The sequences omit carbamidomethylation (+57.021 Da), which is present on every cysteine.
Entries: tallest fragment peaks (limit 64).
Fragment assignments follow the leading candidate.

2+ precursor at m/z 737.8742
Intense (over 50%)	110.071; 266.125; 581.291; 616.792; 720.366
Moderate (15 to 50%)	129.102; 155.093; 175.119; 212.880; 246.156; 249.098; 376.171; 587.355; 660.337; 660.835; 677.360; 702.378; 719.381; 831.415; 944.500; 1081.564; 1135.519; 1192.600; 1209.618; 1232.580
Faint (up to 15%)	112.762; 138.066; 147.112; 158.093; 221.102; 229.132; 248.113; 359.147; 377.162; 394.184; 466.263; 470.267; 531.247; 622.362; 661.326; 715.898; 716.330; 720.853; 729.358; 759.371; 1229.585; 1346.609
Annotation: Imm-H at 110.071, b2 at 266.125, y2 at 246.156, y10 at 1209.618, y5 at 587.355, y9 at 1081.564, y1 at 175.119, y7 at 831.415, b2-NH3 at 249.098, y8 at 944.500, b3-H2O at 376.171, y10-NH3 at 1192.600, y11-NH3(2+) at 660.835, y6 at 702.378, y11-H2O(2+) at 660.337, b4 at 531.247, b2-H2O at 248.113, parent-NH3(2+) at 729.358, b3 at 394.184, b3-NH3 at 377.162, b10 at 1229.585, y1-NH3 at 158.093, y2-NH3 at 229.132, y4-H2O at 470.267
Plausible peptides:
* HQQHIEDVLEAR | secure, 99%
Modifications: none; Molecular formula: C62H99N21O21; Calculated mass: 1473.7324 Da; Bond coverage: 8 of 11; From protein: Uncharacterized protein (DPMN_013181, A0A9D4N6X1); Protein positions: 4-15

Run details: Sample origin: Dreissena polymorpha. The proteins were cleaved with trypsin. Spectrometer: Q Exactive HF.